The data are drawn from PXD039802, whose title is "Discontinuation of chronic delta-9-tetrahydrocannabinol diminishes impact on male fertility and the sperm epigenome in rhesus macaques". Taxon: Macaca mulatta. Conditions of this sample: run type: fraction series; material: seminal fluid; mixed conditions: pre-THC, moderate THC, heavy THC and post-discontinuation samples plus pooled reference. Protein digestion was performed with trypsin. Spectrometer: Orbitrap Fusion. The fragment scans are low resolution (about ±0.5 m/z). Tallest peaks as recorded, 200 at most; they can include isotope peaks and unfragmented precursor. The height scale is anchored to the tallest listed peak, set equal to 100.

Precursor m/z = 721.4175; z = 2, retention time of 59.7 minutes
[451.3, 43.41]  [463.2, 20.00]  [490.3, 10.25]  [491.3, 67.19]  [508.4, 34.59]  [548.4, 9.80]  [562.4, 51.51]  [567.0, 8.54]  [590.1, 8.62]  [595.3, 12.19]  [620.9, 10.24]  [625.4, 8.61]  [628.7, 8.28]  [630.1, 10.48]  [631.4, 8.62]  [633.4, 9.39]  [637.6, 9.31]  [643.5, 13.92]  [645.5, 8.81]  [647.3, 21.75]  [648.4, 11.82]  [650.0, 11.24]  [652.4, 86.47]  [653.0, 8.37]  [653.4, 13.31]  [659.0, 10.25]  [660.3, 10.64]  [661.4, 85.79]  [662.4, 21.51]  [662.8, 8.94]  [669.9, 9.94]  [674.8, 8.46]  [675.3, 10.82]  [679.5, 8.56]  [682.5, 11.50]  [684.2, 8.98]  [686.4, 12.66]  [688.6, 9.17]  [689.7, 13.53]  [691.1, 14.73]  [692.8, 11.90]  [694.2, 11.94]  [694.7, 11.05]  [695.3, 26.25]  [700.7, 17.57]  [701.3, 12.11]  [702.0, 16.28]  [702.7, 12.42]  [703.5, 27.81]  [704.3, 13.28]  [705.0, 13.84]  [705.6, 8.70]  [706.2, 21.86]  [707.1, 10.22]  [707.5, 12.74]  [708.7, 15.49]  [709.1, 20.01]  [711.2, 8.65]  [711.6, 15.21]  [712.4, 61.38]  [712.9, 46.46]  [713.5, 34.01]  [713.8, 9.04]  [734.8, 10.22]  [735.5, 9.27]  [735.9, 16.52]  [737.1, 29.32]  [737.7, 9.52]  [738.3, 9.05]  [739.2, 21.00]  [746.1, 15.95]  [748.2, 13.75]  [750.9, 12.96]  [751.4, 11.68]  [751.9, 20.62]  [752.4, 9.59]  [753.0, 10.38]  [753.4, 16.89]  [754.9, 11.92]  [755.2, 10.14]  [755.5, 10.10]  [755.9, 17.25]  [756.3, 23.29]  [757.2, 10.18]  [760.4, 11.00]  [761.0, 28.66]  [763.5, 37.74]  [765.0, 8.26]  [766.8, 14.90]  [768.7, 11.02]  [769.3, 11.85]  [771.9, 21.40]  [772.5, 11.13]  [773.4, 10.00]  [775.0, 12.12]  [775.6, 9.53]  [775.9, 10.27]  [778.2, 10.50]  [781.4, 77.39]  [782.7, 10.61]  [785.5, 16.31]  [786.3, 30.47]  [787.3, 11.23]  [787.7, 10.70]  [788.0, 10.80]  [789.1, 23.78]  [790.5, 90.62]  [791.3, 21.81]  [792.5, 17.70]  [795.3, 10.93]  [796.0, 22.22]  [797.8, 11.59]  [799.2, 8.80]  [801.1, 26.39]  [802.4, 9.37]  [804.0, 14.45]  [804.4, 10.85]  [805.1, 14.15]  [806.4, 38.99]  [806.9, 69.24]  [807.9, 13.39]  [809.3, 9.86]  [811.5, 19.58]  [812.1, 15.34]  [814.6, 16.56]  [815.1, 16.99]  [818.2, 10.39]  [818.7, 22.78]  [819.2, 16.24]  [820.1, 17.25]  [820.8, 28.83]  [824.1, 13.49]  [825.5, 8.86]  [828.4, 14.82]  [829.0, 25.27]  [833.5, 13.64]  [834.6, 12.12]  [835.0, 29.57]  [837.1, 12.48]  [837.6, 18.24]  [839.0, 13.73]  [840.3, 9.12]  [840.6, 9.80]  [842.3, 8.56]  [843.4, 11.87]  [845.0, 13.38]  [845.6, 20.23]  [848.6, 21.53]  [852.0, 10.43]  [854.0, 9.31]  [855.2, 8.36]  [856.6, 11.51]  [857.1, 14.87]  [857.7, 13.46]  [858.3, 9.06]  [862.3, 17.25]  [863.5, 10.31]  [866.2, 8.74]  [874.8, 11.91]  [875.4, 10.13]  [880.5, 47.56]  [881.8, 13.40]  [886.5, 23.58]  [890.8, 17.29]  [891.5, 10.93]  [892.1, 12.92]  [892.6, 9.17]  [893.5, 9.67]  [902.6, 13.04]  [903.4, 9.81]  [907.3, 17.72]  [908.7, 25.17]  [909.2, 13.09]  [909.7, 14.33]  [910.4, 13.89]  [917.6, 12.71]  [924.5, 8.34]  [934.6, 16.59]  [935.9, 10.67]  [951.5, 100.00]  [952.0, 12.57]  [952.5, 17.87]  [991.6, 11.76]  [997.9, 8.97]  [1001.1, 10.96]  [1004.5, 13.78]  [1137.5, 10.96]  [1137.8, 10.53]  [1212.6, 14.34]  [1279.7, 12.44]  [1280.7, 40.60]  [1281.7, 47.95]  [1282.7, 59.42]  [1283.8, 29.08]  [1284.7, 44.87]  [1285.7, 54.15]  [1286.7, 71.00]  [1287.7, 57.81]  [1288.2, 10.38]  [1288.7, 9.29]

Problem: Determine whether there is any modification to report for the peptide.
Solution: Yes. Present: a TMTpro tag on the N-terminus and a TMTpro tag on K8.

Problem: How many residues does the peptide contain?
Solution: The peptide is 8 residues long.

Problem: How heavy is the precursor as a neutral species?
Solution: Result 1440.820 Da; calc: (m/z − 1.00728) × 2.

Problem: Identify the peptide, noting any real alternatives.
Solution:
1) [TMTpro]-WAVEGSGK[TMTpro], 98%

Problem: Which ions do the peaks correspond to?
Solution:
451.3,y_1
491.3,b_1
508.4,y_2
562.4,b_2
595.3,y_3
633.4,a_3
652.4,y_4
661.4,b_3
662.4,b_3 13C
712.4,precursor-H2O++
781.4,y_5
790.5,b_4
880.5,y_6
951.5,y_7
991.6,b_7

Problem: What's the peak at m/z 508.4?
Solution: m/z 508.4, ion y_2, the last 2 residues (GK), charge 1+.

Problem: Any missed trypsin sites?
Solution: Zero.